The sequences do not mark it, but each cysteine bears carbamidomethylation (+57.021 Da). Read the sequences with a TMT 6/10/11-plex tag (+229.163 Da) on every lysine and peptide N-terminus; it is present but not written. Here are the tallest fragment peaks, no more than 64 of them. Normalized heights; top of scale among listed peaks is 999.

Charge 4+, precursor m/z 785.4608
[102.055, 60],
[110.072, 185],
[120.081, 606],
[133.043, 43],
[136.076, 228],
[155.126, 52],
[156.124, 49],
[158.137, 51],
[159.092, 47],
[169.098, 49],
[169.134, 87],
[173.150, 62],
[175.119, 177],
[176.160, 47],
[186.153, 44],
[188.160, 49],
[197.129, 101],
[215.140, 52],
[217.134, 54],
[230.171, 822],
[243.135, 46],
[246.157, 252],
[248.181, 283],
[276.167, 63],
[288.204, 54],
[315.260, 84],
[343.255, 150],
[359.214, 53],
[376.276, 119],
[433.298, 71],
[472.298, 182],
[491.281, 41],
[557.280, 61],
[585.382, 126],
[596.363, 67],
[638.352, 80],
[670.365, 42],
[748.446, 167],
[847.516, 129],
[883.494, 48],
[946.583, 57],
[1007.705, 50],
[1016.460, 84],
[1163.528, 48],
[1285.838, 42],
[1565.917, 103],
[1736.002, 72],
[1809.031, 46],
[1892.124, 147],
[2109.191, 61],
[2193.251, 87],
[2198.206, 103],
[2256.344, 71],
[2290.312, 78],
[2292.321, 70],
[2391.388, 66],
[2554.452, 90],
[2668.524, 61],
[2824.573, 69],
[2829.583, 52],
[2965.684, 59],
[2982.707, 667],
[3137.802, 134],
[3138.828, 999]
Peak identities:
* 102.055 = immonium E
* 136.076 = immonium Y
* 230.171 = cleaved tag
* 315.260 = a1
* 343.255 = b1
* 376.276 = y1
* 433.298 = y2
* 472.298 = b2
* 585.382 = b3
* 596.363 = y3
* 748.446 = b4
* 847.516 = b5
* 883.494 = y6
* 946.583 = b6
* 1565.917 = y10
* 1892.124 = y13
* 2193.251 = y16
* 2256.344 = b16
* 2292.321 = y17
* 2391.388 = y18
* 2554.452 = y19
* 3138.828 = parent
What it could be:
  LEIYVVTAEGLRPVKEVGMYGK	confident, 99%
Modified residues: only the fixed ones | Formula: C136[13C]12H243N30[15N]3O38S | Calculated mass: 3137.8131 Da | Precursor mass error: +0.3 ppm | Matched intensity: 48% | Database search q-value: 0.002 | From protein: DNA damage-binding protein 1 (DDB1, Q16531) | Position in protein: 39-60 | Order taken from the database: T7-E9, G10-R12, P13-E16, V17-M19

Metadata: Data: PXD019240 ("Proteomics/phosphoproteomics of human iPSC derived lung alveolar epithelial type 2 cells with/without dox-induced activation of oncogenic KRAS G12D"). The biological material was derived from Homo sapiens. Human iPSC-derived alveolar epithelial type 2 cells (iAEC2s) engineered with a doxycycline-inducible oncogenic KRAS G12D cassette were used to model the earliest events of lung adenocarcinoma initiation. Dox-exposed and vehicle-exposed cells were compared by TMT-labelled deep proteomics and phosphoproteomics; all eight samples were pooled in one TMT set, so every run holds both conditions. Sample details: strain: iPSC line with NKX2-1 GFP and SFTPC tdTomato reporters; material: iPSC-derived alveolar epithelial type 2 cells; genotype: doxycycline-inducible KRAS G12D in AAVS1; extract: whole proteome; tmt mix: doxycycline vs vehicle. The peptides result from digestion with trypsin. Mass spectrometer used: Q Exactive HF-X. Note that fragments of known charge are reported as if singly charged.